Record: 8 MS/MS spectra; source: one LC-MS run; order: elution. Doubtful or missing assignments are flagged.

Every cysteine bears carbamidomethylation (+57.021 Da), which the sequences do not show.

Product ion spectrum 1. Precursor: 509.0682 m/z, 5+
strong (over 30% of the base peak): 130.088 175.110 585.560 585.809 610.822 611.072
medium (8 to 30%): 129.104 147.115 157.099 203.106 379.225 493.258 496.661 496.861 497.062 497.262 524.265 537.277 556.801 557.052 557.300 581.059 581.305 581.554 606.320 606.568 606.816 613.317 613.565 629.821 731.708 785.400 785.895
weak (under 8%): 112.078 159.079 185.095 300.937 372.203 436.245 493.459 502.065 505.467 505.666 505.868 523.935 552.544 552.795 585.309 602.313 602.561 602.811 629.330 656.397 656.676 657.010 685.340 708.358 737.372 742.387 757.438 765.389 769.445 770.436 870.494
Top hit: TTNTRPATKPSQGQSN(+0.98)NTNRPAAK
Match probability: 0.60
Other contenders: TTNTRPATKPSQGQSNN(+0.98)TNRPAAK - 0.25
Assignments for the first candidate:
147.115  y1
656.397  y6
757.438  y7
379.225  y7^2+
436.245  y8^2+
537.277  y10^2+
629.821  y12^2+
737.372  y14^2+
785.895  y15^2+
524.265  y15^3+
656.676  y19^3+
203.106  b2
742.387  b7
129.104  y1-H2O
130.088  y1-NH3
685.340  y13-NH3^2+
185.095  b2-H2O
175.110  a2
505.467  precursor-H2O^5+
505.666  precursor-NH3^5+
372.203  NTR internal
505.868  precursor-NH3^5+ 13C
657.010  y19^3+ 13C

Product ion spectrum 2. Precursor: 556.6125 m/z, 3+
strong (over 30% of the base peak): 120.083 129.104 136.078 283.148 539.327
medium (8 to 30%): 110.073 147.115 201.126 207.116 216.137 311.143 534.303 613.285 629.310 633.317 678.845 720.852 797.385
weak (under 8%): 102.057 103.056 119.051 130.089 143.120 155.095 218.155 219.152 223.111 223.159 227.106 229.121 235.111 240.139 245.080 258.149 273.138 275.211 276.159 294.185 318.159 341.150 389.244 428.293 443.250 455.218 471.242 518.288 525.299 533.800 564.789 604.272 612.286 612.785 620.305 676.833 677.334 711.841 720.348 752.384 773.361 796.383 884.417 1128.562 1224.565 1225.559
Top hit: YFVEDEETHIEKK picked at isotope +1
Match probability: 0.99
Other contenders: none close
Modifications: none
Elemental formula: C75H111N17O26
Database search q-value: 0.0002
Assignments:
147.115  y1
275.211  y2
1128.562  y9
564.789  y9^2+
629.310  y10^2+
678.845  y11^2+
752.384  y12^2+
311.143  b2
129.104  y1-H2O
130.089  y1-NH3
620.305  y10-H2O^2+
283.148  a2
201.126  VE-CO internal
229.121  VE internal
240.139  EK-H2O internal
245.080  ED internal
258.149  EK internal
102.057  E immonium
110.073  H immonium
120.083  F immonium
136.078  Y immonium

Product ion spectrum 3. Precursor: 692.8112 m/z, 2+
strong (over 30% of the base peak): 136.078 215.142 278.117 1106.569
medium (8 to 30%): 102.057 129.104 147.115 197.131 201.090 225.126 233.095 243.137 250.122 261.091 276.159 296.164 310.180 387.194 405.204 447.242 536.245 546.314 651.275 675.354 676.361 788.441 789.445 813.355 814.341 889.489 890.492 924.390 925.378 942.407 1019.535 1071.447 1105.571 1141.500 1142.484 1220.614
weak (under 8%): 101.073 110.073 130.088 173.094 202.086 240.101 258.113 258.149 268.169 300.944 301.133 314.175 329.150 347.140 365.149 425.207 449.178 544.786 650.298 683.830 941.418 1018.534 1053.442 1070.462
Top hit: ELAEQYN(+0.98)MEEK
Match probability: 0.99
Other contenders: none close
Modifications: deamidation on N7
Elemental formula: C58H89N13O24S
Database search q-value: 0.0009
Assignments:
147.115  y1
276.159  y2
405.204  y3
536.245  y4
651.275  y5
814.341  y6
942.407  y7
1071.447  y8
1142.484  y9
243.137  b2
314.175  b3
129.104  y1-H2O
130.088  y1-NH3
258.149  y2-H2O
387.194  y3-H2O
924.390  y7-H2O
925.378  y7-NH3
1053.442  y8-H2O
225.126  b2-H2O
296.164  b3-H2O
425.207  b4-H2O
102.057  a1
215.142  a2
173.094  AE-CO internal
201.090  AE internal
240.101  EQ-H2O internal
258.113  EQ internal
329.150  AEQ internal
101.073  Q immonium
136.078  Y immonium

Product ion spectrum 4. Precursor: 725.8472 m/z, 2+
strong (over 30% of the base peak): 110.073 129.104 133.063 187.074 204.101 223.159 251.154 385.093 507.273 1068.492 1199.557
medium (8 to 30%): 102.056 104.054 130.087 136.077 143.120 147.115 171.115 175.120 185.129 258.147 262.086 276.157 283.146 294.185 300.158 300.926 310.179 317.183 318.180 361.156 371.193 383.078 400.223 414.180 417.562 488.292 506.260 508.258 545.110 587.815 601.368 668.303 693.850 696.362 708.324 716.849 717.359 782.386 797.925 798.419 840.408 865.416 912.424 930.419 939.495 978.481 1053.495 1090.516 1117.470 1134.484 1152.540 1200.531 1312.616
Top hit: AVNSSTSDSVGELAN
Match probability: 0.70
Other contenders: none close
Assignments:
133.063  y1
204.101  y2
317.183  y3
171.115  b2
187.074  y2-NH3
300.158  y3-NH3
930.419  b10-H2O
1117.470  b12-NH3
143.120  a2
716.849  precursor-H2O^2+
102.056  E immonium

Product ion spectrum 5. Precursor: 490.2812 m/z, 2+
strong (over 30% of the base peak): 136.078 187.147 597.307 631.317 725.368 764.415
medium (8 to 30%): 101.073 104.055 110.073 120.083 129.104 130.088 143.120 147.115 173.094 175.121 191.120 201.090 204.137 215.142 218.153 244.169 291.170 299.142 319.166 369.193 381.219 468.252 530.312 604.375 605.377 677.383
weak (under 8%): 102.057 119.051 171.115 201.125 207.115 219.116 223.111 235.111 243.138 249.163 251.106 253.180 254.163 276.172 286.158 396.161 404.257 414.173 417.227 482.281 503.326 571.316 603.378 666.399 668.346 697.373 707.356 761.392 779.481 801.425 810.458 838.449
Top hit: TISFINQR picked at isotope +1
Match probability: 0.99
Other contenders: none close
Modifications: none
Elemental formula: C43H71N13O13
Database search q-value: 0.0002
Assignments:
175.121  y1
417.227  y3
530.312  y4
677.383  y5
764.415  y6
215.142  b2
286.158  y2-NH3
187.147  a2
101.073  Q immonium
120.083  F immonium

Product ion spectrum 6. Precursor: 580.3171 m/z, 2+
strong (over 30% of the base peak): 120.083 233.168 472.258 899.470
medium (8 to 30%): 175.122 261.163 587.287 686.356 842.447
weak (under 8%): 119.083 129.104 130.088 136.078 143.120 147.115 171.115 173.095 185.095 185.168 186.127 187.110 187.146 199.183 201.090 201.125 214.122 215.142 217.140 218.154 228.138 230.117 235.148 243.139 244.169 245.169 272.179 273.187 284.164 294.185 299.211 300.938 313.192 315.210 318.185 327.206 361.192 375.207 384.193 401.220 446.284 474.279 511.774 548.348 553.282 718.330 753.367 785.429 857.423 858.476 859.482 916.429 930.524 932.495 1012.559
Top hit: FIGGVVDAPER
Match probability: 0.99
Other contenders: none close
Modifications: none
Elemental formula: C52H82N14O16
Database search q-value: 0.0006
Assignments:
175.122  y1
401.220  y3
472.258  y4
587.287  y5
686.356  y6
785.429  y7
842.447  y8
899.470  y9
1012.559  y10
261.163  b2
318.185  b3
375.207  b4
474.279  b5
384.193  y3-NH3
233.168  a2
446.284  a5
143.120  IG-CO internal
171.115  IG internal
214.122  GGV internal
228.138  IGG internal
313.192  GGVV internal
327.206  IGGV internal
120.083  F immonium

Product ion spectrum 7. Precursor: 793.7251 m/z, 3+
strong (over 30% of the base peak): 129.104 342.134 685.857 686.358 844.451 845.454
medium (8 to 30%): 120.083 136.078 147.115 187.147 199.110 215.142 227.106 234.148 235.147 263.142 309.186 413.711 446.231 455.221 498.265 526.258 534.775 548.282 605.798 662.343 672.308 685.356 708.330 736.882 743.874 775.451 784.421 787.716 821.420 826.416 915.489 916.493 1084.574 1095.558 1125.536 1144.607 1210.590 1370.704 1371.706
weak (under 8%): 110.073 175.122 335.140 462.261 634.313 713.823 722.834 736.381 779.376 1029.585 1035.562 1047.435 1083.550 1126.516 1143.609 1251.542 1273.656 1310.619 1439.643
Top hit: KSEGSISHIECDTIIMDDLSK picked at isotope +1
Match probability: 0.99
Other contenders: none close
Modifications: only the fixed ones
Elemental formula: C98H164N26O38S2
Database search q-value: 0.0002
Assignments:
147.115  y1
234.148  y2
462.261  y4
708.330  y6
821.420  y7
1035.562  y9
1310.619  y11
1439.643  y12
1125.536  y20^2+
826.416  b8
413.711  b8^2+
534.775  b10^2+
672.308  b12^2+
722.834  b13^2+
779.376  b14^2+
129.104  y1-H2O
916.493  y8-H2O
199.110  b2-NH3
526.258  b10-NH3^2+
713.823  b13-H2O^2+
787.716  precursor-NH3^3+
110.073  H immonium

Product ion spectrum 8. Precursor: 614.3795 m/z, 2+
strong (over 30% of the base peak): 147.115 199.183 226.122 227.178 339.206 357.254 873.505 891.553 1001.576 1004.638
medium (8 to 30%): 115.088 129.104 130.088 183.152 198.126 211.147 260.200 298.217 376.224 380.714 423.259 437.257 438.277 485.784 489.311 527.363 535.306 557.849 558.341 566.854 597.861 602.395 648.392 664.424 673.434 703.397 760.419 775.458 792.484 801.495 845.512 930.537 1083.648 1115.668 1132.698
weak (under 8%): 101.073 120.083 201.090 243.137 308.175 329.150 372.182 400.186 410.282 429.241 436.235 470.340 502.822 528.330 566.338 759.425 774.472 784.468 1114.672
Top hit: LLAEQAILGTAK
Match probability: 0.99
Other contenders: none close
Modifications: none
Elemental formula: C55H98N14O17
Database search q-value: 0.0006
Assignments:
147.115  y1
376.224  y4
489.311  y5
602.395  y6
673.434  y7
801.495  y8
930.537  y9
1001.576  y10
227.178  b2
298.217  b3
129.104  y1-H2O
130.088  y1-NH3
784.468  y8-NH3
199.183  a2
329.150  AEQ internal
400.186  AEQA internal
101.073  Q immonium

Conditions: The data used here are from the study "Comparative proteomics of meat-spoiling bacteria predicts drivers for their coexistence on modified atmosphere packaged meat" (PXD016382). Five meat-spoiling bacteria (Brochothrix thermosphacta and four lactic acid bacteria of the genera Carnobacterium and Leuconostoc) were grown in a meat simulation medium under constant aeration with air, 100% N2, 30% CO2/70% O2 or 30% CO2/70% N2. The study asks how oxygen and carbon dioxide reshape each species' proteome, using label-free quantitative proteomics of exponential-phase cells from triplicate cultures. Experimental condition: material: bacterial cells; medium: meat simulation medium; time: exponential growth phase. Digestion was done with trypsin. Fragmentation was carried out by HCD, with Q Exactive HF-X as the instrument.